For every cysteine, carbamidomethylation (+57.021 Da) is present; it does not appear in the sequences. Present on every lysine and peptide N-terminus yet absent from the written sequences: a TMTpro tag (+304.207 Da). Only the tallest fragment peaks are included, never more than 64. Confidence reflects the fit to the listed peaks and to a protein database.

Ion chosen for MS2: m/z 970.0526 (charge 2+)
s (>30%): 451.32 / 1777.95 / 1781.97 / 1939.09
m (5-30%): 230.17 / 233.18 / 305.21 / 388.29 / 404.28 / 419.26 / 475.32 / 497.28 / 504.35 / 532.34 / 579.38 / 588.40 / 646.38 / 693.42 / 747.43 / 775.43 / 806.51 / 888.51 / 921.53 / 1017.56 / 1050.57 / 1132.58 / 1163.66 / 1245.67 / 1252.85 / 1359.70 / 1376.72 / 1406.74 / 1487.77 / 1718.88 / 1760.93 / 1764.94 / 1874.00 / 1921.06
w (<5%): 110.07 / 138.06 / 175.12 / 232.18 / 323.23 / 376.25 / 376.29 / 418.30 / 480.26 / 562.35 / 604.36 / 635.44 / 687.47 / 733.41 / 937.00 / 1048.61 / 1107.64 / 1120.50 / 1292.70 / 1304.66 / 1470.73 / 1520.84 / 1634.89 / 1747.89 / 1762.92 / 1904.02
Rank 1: NINEIEDLNQK with an M+1 precursor
Estimated probability: 0.90
PTMs: only the fixed ones | Elemental formula: C71[13C]14H142N18[15N]4O28 | Monoisotopic mass: 1937.0715 Da | Matched intensity: 40% | Neutral mass: 1938.091 Da (M+1 peak) | Order not fixed by the main ion series: none
Matched peaks:
451.32  y1
1132.58  b7
775.43  b4
419.26  b1
305.21  intact tag
806.51  y4
693.42  y3
888.51  b5
1050.57  y6
532.34  b2
579.38  y2
1245.67  b8
1359.70  b9
1017.56  b6
921.53  y5
1406.74  y9
646.38  b3
1163.66  y7
747.43  a4
1487.77  b10
504.35  a2
1470.73  b10-NH3
562.35  y2-NH3
1292.70  y8

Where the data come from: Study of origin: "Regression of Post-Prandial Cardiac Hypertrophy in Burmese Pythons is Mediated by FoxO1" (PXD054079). The specimen is from Python bivittatus. Protease used: trypsin. For these measurements the instrument was Q Exactive HF-X. Where isotope peaks gave a fragment's charge, it was converted to its singly charged m/z.